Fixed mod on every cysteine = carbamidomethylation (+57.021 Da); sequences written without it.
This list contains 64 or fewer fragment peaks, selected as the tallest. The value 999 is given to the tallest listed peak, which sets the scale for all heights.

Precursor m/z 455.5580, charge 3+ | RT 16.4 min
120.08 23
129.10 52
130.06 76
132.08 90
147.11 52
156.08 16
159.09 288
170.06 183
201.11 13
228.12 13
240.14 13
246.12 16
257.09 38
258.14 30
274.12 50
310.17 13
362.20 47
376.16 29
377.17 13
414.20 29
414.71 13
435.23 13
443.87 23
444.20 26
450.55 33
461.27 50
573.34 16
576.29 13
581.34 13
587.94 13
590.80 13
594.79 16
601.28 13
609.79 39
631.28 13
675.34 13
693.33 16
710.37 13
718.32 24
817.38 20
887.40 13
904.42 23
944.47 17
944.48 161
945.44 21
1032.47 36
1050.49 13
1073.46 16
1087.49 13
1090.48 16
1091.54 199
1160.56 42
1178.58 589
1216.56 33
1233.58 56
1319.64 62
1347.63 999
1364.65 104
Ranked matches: {"WSFPRDDVSQK": 0.99}
Modified residues: none; Chemical formula: C61H89N17O19; Calculated mass: 1363.6521 Da; Mass error: +0.1 ppm; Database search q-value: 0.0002; Measured neutral mass: 1363.652 Da
Assignments:
120.08 23 immonium F
129.10 52 y1-H2O
130.06 76 ?
132.08 90 ?
147.11 52 y1
156.08 16 ?
159.09 288 immonium W
170.06 183 ?
201.11 13 ?
228.12 13 ?
240.14 13 ?
246.12 16 a2
257.09 38 ?
258.14 30 y2-NH3
274.12 50 b2
310.17 13 ?
362.20 47 y3
376.16 29 ?
377.17 13 ?
414.20 29 ?
414.71 13 ?
435.23 13 ?
443.87 23 ?
444.20 26 ?
450.55 33 ?
461.27 50 y4
573.34 16 ?
576.29 13 y5
581.34 13 ?
587.94 13 ?
590.80 13 ?
594.79 16 ?
601.28 13 b10-NH3²⁺
609.79 39 b10²⁺
631.28 13 ?
675.34 13 ?
693.33 16 ?
710.37 13 ?
718.32 24 ?
817.38 20 ?
887.40 13 ?
904.42 23 ?
944.47 17 ?
944.48 161 y8
945.44 21 ?
1032.47 36 ?
1050.49 13 ?
1073.46 16 b9-NH3
1087.49 13 ?
1090.48 16 b9
1091.54 199 y9
1160.56 42 y10-H2O
1178.58 589 y10
1216.56 33 ?
1233.58 56 ?
1319.64 62 ?
1347.63 999 ?
1364.65 104 p

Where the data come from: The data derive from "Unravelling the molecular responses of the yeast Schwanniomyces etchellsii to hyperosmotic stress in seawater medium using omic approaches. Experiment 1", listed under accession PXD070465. Sample details: organism: Schwanniomyces etchellsii; strain: CECT 11406; material: yeast cells. Protease: trypsin. The instrument in this experiment was TripleTOF 6600+.